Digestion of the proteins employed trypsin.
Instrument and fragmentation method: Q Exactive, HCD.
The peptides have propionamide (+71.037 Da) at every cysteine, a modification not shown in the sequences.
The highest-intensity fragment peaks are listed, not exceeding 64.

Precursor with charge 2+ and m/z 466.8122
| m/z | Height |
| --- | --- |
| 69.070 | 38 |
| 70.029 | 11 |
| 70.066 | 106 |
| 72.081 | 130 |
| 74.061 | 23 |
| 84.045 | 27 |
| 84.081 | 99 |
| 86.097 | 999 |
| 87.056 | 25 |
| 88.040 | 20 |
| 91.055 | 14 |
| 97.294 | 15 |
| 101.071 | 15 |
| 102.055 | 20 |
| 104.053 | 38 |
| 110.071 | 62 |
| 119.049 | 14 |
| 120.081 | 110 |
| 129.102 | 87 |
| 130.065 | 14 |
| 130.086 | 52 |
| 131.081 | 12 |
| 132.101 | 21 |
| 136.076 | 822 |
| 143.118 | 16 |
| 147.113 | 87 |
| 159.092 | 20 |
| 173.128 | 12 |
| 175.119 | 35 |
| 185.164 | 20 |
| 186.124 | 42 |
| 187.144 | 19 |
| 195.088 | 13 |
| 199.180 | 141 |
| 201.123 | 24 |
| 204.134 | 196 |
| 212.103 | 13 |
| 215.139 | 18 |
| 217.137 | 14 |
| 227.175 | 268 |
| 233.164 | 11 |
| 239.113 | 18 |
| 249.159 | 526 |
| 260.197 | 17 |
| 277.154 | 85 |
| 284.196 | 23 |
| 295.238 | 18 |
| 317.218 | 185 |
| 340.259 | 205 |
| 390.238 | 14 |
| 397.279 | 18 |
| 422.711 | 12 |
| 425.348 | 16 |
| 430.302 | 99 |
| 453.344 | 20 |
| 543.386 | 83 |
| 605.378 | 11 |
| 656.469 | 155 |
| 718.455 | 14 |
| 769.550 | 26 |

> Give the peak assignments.
y1 147.11; y2 204.13; y3 317.22; y4 430.30; y5 543.39; y6 656.47; y7 769.55; b2 277.15; b3 390.24; y1-18 129.10; y1-17 130.09; y2-18 186.12; a2 249.16; int. II-28 199.18; int. II 227.18; int. LLG 284.20; int. IIL 340.26; int. LLLG 397.28; int. IILL 453.34; Imm-K-17 84.08; Imm-L/I 86.10; Imm-Y 136.08

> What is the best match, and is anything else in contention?
YIILLLGK (confidence 99%)

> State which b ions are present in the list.
b2 and b3.

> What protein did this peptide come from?
von Willebrand factor (VWF, P04275), residues 961 to 968.

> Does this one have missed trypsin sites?
It has none.

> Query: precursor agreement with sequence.
Theoretical m/z = 466.8126, thus error = -0.8 ppm.